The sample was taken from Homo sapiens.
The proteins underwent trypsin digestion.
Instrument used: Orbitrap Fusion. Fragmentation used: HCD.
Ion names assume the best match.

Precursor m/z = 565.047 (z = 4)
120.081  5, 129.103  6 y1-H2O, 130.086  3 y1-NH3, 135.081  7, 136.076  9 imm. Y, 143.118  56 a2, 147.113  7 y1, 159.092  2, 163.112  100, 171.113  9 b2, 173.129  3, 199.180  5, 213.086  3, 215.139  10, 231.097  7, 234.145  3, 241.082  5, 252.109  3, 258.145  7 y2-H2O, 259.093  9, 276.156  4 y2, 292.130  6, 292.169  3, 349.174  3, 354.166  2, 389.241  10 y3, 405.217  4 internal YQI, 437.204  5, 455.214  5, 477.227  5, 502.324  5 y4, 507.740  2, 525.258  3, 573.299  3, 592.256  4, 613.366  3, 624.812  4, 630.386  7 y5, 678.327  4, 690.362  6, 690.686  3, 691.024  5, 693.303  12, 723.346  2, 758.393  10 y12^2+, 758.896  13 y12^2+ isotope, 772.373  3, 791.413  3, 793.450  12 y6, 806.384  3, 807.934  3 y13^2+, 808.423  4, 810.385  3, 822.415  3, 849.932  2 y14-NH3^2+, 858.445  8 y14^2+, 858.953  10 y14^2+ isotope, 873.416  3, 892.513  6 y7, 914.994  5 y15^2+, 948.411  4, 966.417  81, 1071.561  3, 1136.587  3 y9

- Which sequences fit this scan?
  1. GLEEITVHNKDEVYQILEK (0.99)

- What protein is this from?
  Kinesin-like protein KIF11 (KIF11, P52732), residues 198 to 216.

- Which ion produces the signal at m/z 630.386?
  Peak m/z 630.386 -> y5: the last 5 residues (QILEK), charge 1+.

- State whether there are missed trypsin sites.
  Cleavage was missed after K10, for a total of 1.